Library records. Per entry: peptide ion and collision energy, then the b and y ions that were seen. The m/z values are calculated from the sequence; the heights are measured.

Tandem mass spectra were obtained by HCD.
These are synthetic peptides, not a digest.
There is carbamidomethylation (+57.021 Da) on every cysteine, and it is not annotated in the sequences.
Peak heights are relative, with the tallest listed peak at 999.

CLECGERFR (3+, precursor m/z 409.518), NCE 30
peak 175.119 / 300 y1
peak 239.648 / 70 y3^2+
peak 274.122 / 28 b2
peak 322.187 / 30 y2
peak 332.680 / 104 y5^2+
peak 412.695 / 430 y6^2+
peak 477.217 / 999 y7^2+
peak 533.759 / 528 y8^2+

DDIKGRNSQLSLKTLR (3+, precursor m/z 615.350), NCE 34
peak 175.119 / 461 y1
peak 231.061 / 286 b2
peak 259.176 / 49 y4^2+
peak 288.203 / 107 y2
peak 315.719 / 54 y5^2+
peak 343.185 / 23 b6^2+
peak 344.145 / 57 b3
peak 359.235 / 150 y6^2+
peak 389.251 / 267 y3
peak 400.206 / 29 b7^2+
peak 415.777 / 89 y7^2+
peak 443.723 / 56 b8^2+
peak 507.752 / 156 b9^2+
peak 517.346 / 413 y4
peak 523.322 / 23 y9^2+
peak 529.262 / 16 b5
peak 564.294 / 67 b10^2+
peak 580.343 / 39 y10^2+
peak 607.810 / 73 b11^2+
peak 630.430 / 240 y5
peak 658.394 / 53 y11^2+
peak 685.363 / 20 b6
peak 686.905 / 999 y12^2+
peak 717.462 / 539 y6
peak 728.399 / 25 b13^2+
peak 750.952 / 879 y13^2+
peak 778.923 / 17 b14^2+
peak 807.494 / 140 y14^2+
peak 830.546 / 188 y7
peak 835.465 / 12 b15^2+
peak 865.008 / 10 y15^2+
peak 886.438 / 14 b8
peak 958.604 / 12 y8
peak 1014.496 / 45 b9
peak 1045.636 / 19 y9
peak 1127.580 / 12 b10
peak 1159.679 / 10 y10

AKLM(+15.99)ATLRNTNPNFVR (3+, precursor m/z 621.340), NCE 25
peak 175.119 / 72 y1
peak 200.139 / 395 b2
peak 274.187 / 6 y2
peak 313.223 / 115 b3
peak 316.675 / 60 b6^2+
peak 316.679 / 60 y5^2+
peak 373.701 / 6 y6^2+
peak 421.256 / 12 y3
peak 451.268 / 31 b8^2+
peak 460.259 / 33 b4
peak 508.289 / 31 b9^2+
peak 531.296 / 18 b5
peak 535.299 / 10 y4
peak 558.813 / 44 b10^2+
peak 559.297 / 63 y9^2+
peak 615.835 / 215 b11^2+
peak 615.839 / 215 y10^2+
peak 632.344 / 202 b6
peak 632.352 / 202 y5
peak 664.361 / 9 b12^2+
peak 666.363 / 151 y11^2+
peak 701.881 / 333 y12^2+
peak 721.383 / 18 b13^2+
peak 746.394 / 36 y6
peak 775.399 / 469 y13^2+
peak 794.917 / 23 b14^2+
peak 831.941 / 999 y14^2+
peak 844.451 / 27 b15^2+
peak 847.442 / 9 y7
peak 895.988 / 9 y15^2+
peak 961.485 / 17 y8

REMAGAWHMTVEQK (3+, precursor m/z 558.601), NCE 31
peak 147.113 / 321 y1
peak 275.171 / 271 y2
peak 286.151 / 34 b2
peak 401.687 / 35 b7^2+
peak 404.214 / 89 y3
peak 417.191 / 47 b3
peak 436.718 / 361 y7^2+
peak 470.216 / 921 b8^2+
peak 488.229 / 37 b4
peak 503.282 / 79 y4
peak 529.758 / 39 y8^2+
peak 535.737 / 394 b9^2+
peak 545.250 / 160 b5
peak 586.260 / 673 b10^2+
peak 604.330 / 400 y5
peak 616.287 / 696 b6
peak 635.795 / 242 b11^2+
peak 700.316 / 662 b12^2+
peak 735.371 / 617 y6
peak 764.345 / 109 b13^2+
peak 802.366 / 999 b7
peak 872.429 / 203 y7
peak 939.425 / 142 b8
peak 1070.466 / 35 b9

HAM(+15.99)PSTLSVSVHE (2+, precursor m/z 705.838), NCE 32
peak 209.103 / 593 b2
peak 285.119 / 999 y2
peak 356.139 / 221 b3
peak 384.188 / 105 y3
peak 421.197 / 60 b8^2+
peak 471.220 / 195 y4
peak 514.247 / 44 b10^2+
peak 528.272 / 43 y10^2+
peak 570.288 / 67 y5
peak 632.311 / 105 b12^2+
peak 657.320 / 73 y6
peak 754.355 / 130 b7
peak 841.387 / 71 b8
peak 871.452 / 75 y8
peak 940.456 / 72 b9
peak 1027.488 / 145 b10
peak 1055.537 / 444 y10
peak 1126.556 / 159 b11
peak 1202.572 / 177 y11
peak 1273.609 / 32 y12

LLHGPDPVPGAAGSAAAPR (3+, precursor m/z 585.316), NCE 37
peak 172.108 / 47 y3^2+
peak 175.119 / 159 y1
peak 243.145 / 28 y5^2+
peak 272.172 / 172 y2
peak 317.171 / 81 b6^2+
peak 343.209 / 165 y3
peak 364.234 / 366 b3
peak 365.698 / 216 b7^2+
peak 414.246 / 363 y4
peak 421.256 / 151 b4
peak 463.246 / 515 y11^2+
peak 485.283 / 307 y5
peak 492.269 / 28 b10^2+
peak 572.315 / 300 y6
peak 629.337 / 999 y7
peak 633.336 / 575 b6
peak 700.374 / 575 y8
peak 730.388 / 277 b7
peak 771.411 / 312 y9
peak 828.432 / 877 y10
peak 829.457 / 767 b8
peak 925.485 / 895 y11
peak 983.531 / 49 b10
peak 1054.568 / 35 b11

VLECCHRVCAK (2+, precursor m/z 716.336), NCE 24
peak 213.160 / 315 b2
peak 378.181 / 370 y3
peak 545.739 / 889 y8^2+
peak 607.765 / 731 b9^2+
peak 610.260 / 999 y9^2+
peak 633.350 / 455 y5
peak 643.284 / 445 b10^2+
peak 666.802 / 497 y10^2+
peak 770.409 / 354 y6
peak 955.424 / 486 b7
peak 1219.513 / 678 y9

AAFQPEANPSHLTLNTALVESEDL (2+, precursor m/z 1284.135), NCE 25
peak 132.102 / 35 y1
peak 247.129 / 174 y2
peak 290.150 / 227 b3
peak 376.171 / 90 y3
peak 418.208 / 439 b4
peak 463.203 / 261 y4
peak 515.261 / 25 b5
peak 592.246 / 888 y5
peak 644.304 / 103 b6
peak 691.314 / 763 y6
peak 715.341 / 277 b7
peak 739.375 / 32 b14^2+
peak 796.397 / 65 b15^2+
peak 804.399 / 372 y7
peak 829.384 / 323 b8
peak 846.921 / 221 b16^2+
peak 875.436 / 139 y8
peak 882.439 / 738 b17^2+
peak 938.981 / 999 b18^2+
peak 976.483 / 100 y9
peak 988.515 / 683 b19^2+
peak 1053.037 / 422 b20^2+
peak 1075.534 / 627 y20^2+
peak 1090.526 / 172 y10
peak 1096.553 / 128 b21^2+
peak 1139.563 / 106 y21^2+
peak 1150.528 / 74 b11
peak 1161.074 / 127 b22^2+
peak 1203.610 / 75 y11
peak 1213.098 / 87 y22^2+
peak 1218.588 / 238 b23^2+
peak 1263.612 / 166 b12
peak 1304.658 / 29 y12
peak 1364.659 / 216 b13
peak 1477.743 / 412 b14
peak 1591.786 / 293 b15
peak 1641.833 / 29 y15
peak 1692.834 / 161 b16
peak 1738.886 / 258 y16
peak 1763.871 / 337 b17
peak 1852.929 / 69 y17
peak 1876.955 / 468 b18
peak 1923.966 / 60 y18
peak 1976.024 / 256 b19

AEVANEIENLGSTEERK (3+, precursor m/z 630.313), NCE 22
peak 147.113 / 11 y1
peak 201.087 / 451 b2
peak 300.155 / 177 b3
peak 303.214 / 11 y2
peak 371.193 / 69 b4
peak 485.235 / 23 b5
peak 517.267 / 12 y9^2+
peak 581.789 / 93 y10^2+
peak 614.278 / 22 b6
peak 638.331 / 219 y11^2+
peak 702.852 / 121 y12^2+
peak 759.873 / 461 y13^2+
peak 795.392 / 891 y14^2+
peak 806.400 / 33 y7
peak 844.926 / 999 y15^2+
peak 909.447 / 49 y16^2+

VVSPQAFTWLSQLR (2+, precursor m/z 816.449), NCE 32
peak 175.119 / 101 y1
peak 199.144 / 340 b2
peak 286.176 / 116 b3
peak 288.203 / 75 y2
peak 383.229 / 7 b4
peak 416.262 / 51 y3
peak 452.256 / 6 y7^2+
peak 503.294 / 389 y4
peak 511.287 / 18 b5
peak 582.325 / 40 b6
peak 616.378 / 329 y5
peak 625.338 / 28 y10^2+
peak 673.864 / 752 y11^2+
peak 717.380 / 110 y12^2+
peak 729.393 / 20 b7
peak 802.457 / 483 y6
peak 903.505 / 848 y7
peak 1050.573 / 914 y8
peak 1121.610 / 999 y9
peak 1249.669 / 277 y10
peak 1346.722 / 471 y11
peak 1433.754 / 323 y12
peak 1532.822 / 12 y13